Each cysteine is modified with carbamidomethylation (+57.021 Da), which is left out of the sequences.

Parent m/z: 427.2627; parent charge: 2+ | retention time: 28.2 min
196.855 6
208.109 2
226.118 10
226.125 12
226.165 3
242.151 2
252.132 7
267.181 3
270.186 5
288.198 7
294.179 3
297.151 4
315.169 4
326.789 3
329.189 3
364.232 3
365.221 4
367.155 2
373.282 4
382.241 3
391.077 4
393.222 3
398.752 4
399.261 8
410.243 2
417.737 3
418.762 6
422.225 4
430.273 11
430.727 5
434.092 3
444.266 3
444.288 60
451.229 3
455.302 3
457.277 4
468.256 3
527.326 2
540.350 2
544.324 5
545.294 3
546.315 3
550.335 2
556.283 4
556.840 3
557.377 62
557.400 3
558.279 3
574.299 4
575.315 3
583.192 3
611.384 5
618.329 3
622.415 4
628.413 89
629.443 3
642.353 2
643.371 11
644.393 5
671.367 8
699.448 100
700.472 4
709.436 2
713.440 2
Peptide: GPAALGVIR (99%)
Mods: none
Chemical formula: C38H68N12O10
Precursor mass error: -8.5 ppm
Intensity explained: 63%
Cleavages seen: 6 of 8
Organism: Caulobacter vibrioides
Precursor neutral mass: 852.511 Da
Ion assignments:
288.198	y2
444.288	y4
557.377	y5
628.413	y6
699.448	y7
398.752	y8 2+
226.118	b3
297.151	b4
410.243	b5
540.350	y5-NH3
611.384	y6-NH3
208.109	b3-H2O
382.241	a5
242.151	internal ALG

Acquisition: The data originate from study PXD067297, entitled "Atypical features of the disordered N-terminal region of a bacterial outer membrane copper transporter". Organism: Caulobacter vibrioides NA1000. The sample: strain: NA1000; medium: PYE. Digestion was done with trypsin. Instrument: timsTOF Pro.